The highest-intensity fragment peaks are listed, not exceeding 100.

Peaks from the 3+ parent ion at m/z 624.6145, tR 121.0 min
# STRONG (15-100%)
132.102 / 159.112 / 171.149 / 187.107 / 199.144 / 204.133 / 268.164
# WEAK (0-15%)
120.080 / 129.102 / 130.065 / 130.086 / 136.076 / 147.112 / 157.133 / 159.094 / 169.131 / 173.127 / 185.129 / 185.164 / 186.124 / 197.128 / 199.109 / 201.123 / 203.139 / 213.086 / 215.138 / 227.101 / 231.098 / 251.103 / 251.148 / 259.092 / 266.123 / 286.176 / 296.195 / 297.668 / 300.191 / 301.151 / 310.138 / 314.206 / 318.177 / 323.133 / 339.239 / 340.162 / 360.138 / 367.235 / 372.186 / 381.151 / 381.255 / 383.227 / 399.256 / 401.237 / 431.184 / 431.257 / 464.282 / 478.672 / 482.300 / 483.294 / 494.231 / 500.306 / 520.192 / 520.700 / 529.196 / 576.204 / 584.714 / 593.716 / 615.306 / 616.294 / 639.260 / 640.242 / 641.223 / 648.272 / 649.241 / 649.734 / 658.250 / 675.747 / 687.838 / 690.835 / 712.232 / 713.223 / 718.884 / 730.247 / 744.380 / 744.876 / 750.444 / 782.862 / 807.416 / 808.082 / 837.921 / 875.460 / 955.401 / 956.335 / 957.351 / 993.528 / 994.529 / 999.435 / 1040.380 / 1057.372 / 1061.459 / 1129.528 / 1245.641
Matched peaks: 132.10 = y1, 203.14 = y2, 340.16 = b3, 730.25 = b6, 956.34 = b8, 1057.37 = b9, 185.13 = y2-H2O, 323.13 = b3-NH3, 712.23 = b6-H2O, 713.22 = b6-NH3
Best candidate: QPNC(cam)DDPETEEAALVAI (confidence 0.90)
Elemental formula: C77H122N20O32S
Precursor error: -2.0 ppm
Explained intensity: 12%
Cleavages seen: 6 of 16
From protein: Alpha-2-HS-glycoprotein (AHSG, P02765)
Position in protein: 29-45
Observed mass: 1870.822 Da
Specificity: one end was not made by the enzyme
Order not shown by the fragments: Q1-N3, C4-D6, P7-E8, E10-V15

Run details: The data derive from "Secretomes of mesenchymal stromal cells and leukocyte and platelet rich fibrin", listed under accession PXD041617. Sample: Homo sapiens. Sample conditions: material: L-PRF conditioned medium; extract: conditioned medium, 3 kDa ultrafiltration. Digestion was done with trypsin. MS instrument: LTQ Orbitrap Elite | fragmentation: HCD.